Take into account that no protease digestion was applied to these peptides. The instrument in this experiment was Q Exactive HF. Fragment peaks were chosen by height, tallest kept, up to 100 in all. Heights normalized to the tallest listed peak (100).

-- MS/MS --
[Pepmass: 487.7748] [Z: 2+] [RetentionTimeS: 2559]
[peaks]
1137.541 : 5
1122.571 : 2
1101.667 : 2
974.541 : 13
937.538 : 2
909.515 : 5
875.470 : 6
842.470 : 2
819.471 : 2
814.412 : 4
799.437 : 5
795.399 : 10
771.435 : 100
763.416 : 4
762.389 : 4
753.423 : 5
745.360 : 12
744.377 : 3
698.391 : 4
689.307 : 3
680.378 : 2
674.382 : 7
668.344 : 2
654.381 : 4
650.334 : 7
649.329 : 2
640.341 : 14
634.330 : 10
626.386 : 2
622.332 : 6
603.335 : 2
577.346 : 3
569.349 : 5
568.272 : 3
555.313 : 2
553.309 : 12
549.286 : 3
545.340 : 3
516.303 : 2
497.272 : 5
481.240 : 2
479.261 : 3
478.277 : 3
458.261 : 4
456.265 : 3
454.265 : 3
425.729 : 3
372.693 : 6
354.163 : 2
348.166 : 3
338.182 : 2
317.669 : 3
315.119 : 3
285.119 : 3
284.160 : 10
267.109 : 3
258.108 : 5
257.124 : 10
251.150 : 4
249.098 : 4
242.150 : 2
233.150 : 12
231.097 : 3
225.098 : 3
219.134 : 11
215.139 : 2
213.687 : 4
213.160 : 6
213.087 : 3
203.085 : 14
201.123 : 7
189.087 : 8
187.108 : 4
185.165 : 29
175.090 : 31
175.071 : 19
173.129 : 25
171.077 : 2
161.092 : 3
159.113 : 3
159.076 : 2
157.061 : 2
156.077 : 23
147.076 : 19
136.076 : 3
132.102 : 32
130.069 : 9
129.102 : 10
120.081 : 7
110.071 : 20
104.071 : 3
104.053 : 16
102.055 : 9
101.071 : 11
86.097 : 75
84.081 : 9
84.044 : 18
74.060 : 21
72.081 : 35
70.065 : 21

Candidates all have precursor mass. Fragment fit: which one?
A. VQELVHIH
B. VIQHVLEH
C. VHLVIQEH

Option B, VIQHVLEH. b and y ions that find a matching peak: 3 for A, 11 for B and 4 for C.

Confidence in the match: 0.99
Labelled peaks: {"86.10": "L/I immonium", "72.08": "V immonium", "185.17": "a(2)", "156.08": "y(1)", "110.07": "H immonium", "84.04": "E-H2O immonium", "974.54": "parent", "745.36": "y(6)-NH3", "101.07": "Q immonium", "634.33": "y(5)", "102.06": "E immonium", "875.47": "y(7)", "372.69": "y(6)-H2O++", "213.16": "b(2)", "497.27": "y(4)", "762.39": "y(6)", "479.26": "parent-NH3++", "267.11": "y(2)-H2O", "744.38": "y(6)-H2O", "285.12": "y(2)", "317.67": "y(5)++", "577.35": "b(5)", "478.28": "b(4)", "819.47": "b(7)"}